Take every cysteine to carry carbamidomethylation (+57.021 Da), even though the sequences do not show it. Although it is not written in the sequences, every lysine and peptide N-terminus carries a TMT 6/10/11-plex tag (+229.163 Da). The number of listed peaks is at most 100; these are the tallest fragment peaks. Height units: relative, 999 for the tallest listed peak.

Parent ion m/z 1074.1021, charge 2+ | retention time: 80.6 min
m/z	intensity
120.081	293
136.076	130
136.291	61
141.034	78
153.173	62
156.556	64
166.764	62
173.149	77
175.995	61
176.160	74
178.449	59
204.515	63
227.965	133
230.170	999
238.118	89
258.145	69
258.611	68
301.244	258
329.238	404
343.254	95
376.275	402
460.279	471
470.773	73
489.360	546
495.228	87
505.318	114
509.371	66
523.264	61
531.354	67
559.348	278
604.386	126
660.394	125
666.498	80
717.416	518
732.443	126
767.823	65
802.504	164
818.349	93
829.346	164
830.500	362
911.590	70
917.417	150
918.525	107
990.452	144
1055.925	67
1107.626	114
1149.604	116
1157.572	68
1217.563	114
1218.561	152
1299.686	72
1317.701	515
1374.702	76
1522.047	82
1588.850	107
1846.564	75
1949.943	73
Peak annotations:
| m/z | ion |
|---|---|
| 376.275 | y1 +K |
| 489.360 | y2 +L |
| 604.386 | y3 +D |
| 732.443 | y4 +Q |
| 918.525 | y5 +W |
| 1149.604 | y8 +SGS |
| 1317.701 | y10 +PA |
| 1588.850 | y13 +TGL |
| 329.238 | b1 +V |
| 460.279 | b2 +M |
| 559.348 | b3 +V |
| 660.394 | b4 +T |
| 717.416 | b5 +G |
| 830.500 | b6 +L |
| 1299.686 | y10-H2O |
| 301.244 | a1 |
| 531.354 | a3 |
| 802.504 | a6 |
| 258.145 | int(VTG) |
| 230.170 | whole tag |
Candidate peptides:
* VMVTGLPASGSWQDLK (99%)
Theoretical neutral mass: 2146.1862 Da
Bond coverage: 12 of 15
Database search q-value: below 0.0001
Taxon: Drosophila melanogaster
Measured neutral mass: 2146.190 Da
Residues the ladder does not order: P7-A8, S9-S11

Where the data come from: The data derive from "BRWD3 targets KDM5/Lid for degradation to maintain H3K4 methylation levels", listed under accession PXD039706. Species of origin: Drosophila melanogaster. Sample conditions: material: embryos; time: 18-24 h after egg laying; extract: anti-HA immunoprecipitation; mixed conditions: BRWD3-HA IP and Oregon-R control IP, 3 replicates each. The peptides come from proteins digested with trypsin. Measured on Orbitrap Fusion (HCD).